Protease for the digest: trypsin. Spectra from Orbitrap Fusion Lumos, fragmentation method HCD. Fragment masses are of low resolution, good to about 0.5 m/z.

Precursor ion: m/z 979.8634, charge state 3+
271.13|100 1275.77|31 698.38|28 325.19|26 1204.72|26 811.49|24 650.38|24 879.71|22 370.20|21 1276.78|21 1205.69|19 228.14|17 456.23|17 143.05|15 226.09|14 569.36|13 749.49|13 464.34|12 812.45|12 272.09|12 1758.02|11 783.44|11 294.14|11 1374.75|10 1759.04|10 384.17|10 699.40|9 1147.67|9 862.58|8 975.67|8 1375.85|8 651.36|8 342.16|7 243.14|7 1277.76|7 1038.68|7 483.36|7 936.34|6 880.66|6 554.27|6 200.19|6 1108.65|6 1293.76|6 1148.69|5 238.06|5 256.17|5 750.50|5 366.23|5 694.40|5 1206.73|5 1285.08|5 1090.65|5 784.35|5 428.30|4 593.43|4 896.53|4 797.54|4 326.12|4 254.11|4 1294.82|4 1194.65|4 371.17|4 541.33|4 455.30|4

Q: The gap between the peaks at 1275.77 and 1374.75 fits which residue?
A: Observed 98.98, residue mass 99.07, matched to valine (V).

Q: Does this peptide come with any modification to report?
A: Yes, it is modified: carbamylation on the N-terminus.

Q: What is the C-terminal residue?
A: The residue is lysine (K).

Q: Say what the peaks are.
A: 143.05: b1, 243.14: a2, 254.11: b2-NH3, 271.13: b2, 294.14: y2, 342.16: a3, 370.20: b3, 371.17: b3 iso1, 464.34: y4, 593.43: y5, 650.38: y6, 651.36: y6 iso1, 694.40: b6, 749.49: y7, 750.50: y7 iso1, 797.54: a7, 862.58: y8, 879.71: y18^2, 936.34: y19^2, 975.67: y9, 1038.68: b20^2, 1090.65: y10, 1147.67: y11, 1148.69: y11 iso1, 1204.72: y12, 1205.69: y12 iso1, 1275.77: y13, 1276.78: y13 iso1, 1277.76: b11, 1374.75: y14, 1375.85: y14 iso1, 1758.02: y18, 1759.04: y18 iso1

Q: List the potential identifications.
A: (+43.01)-VQVPQVMLELPGTQVAGGDLLVGEGIFK - 0.90

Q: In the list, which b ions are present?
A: b1, b2, b3, b6, b11 and b20.

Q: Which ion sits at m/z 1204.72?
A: The peak at m/z 1204.72 belongs to y12, i.e. the last 12 residues (GGDLLVGEGIFK), charge 1+.